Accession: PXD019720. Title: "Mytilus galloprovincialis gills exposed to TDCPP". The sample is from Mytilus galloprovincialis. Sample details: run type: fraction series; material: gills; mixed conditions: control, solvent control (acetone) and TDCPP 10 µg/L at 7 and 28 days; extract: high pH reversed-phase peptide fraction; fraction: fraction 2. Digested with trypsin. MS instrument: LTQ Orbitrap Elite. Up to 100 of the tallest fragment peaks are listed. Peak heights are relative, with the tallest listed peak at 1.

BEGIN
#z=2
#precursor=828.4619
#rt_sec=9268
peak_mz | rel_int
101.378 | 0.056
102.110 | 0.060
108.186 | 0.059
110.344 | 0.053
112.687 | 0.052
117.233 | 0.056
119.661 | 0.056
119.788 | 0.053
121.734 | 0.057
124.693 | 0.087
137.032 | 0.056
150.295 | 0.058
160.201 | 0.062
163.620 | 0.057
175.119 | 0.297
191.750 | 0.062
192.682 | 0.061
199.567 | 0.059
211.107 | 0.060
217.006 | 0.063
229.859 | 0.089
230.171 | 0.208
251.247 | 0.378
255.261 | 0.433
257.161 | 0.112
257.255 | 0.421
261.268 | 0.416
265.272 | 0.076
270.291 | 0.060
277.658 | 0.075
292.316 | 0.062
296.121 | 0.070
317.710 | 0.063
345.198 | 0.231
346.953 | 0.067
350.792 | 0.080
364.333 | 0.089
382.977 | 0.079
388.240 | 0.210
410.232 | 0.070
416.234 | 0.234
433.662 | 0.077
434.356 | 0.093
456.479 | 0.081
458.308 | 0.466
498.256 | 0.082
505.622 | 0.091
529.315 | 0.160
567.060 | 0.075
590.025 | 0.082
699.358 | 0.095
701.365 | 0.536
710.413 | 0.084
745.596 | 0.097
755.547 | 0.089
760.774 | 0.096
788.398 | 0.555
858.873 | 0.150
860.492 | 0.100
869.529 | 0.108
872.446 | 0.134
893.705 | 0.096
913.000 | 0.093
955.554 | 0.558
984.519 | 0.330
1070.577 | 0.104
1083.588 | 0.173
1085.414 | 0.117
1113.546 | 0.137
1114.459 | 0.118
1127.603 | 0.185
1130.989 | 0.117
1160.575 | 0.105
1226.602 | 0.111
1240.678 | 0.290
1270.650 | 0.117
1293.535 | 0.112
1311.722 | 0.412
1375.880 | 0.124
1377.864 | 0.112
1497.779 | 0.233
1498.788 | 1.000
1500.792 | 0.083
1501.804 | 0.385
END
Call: [+229.1629]-DALGDSPVVDAIVR, 0.99
Mass error: -0.0 ppm | Bonds covered: 10 of 13 | Precursor neutral mass: 1654.909 Da | Stretches of unproven order: P7-V8, A11-V13
Peak assignments: 175.119 [y1] | 230.171 [intact tag] | 257.161 [y2-NH3] | 345.198 [b1] | 388.240 [a2] | 416.234 [b2] | 458.308 [y4] | 529.315 [b3] | 701.365 [b5] | 788.398 [b6] | 955.554 [y9] | 984.519 [b8] | 1070.577 [y10] | 1083.588 [b9] | 1127.603 [y11] | 1240.678 [y12] | 1311.722 [y13]